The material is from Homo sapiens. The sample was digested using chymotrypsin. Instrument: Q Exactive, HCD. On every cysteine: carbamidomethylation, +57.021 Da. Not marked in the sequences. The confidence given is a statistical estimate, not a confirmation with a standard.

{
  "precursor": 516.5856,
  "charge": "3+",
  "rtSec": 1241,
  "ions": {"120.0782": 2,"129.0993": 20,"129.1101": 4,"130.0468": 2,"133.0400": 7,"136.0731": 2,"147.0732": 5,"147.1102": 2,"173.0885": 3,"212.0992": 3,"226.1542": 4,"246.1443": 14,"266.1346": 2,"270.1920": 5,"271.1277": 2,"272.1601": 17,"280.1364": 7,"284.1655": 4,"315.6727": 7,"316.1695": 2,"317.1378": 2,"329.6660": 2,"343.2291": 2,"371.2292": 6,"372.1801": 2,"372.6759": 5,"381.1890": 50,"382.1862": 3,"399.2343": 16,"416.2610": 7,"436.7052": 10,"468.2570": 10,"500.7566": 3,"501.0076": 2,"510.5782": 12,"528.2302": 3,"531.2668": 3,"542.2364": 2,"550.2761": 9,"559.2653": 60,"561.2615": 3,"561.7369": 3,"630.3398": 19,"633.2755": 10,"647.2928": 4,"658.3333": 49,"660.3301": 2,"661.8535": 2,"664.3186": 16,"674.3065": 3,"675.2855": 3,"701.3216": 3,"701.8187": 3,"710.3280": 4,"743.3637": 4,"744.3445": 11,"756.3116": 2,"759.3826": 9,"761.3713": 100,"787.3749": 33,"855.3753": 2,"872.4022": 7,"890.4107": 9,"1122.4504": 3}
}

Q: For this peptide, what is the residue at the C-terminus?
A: Lysine (K).

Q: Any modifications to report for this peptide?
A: Nope.

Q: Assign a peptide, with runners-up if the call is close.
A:
1) RLECVEPNCRSK - 0.99

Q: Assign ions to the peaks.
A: y1 (147.11), b2 (270.19), b4-H2O^2 (271.13), b4^2 (280.14), int CR (317.14), y6-H2O^2 (372.18), y6-NH3^2 (372.68), y6^2 (381.19), b3 (399.23), y7-H2O^2 (436.71), p-H2O^3 (510.58), int PNCR (528.23), a4 (531.27), b4-NH3 (542.24), y4 (550.28), b4 (559.27), a5 (630.34), y5-NH3 (647.29), b5 (658.33), y5 (664.32), b11^2 (701.32), b11^2 isotope (701.82), y6-H2O (743.36), y6-NH3 (744.34), a6 (759.38), y6 (761.37), b6 (787.37), y7-H2O (872.40), y7 (890.41)

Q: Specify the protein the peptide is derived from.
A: Large ribosomal subunit protein eL42 (RPL36A, P83881), residues 69 to 80 (other genes whose proteins hold it: 1).

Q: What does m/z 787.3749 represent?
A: The peak at m/z 787.3749 belongs to b6, i.e. the first 6 residues (RLECVE), charge 1+.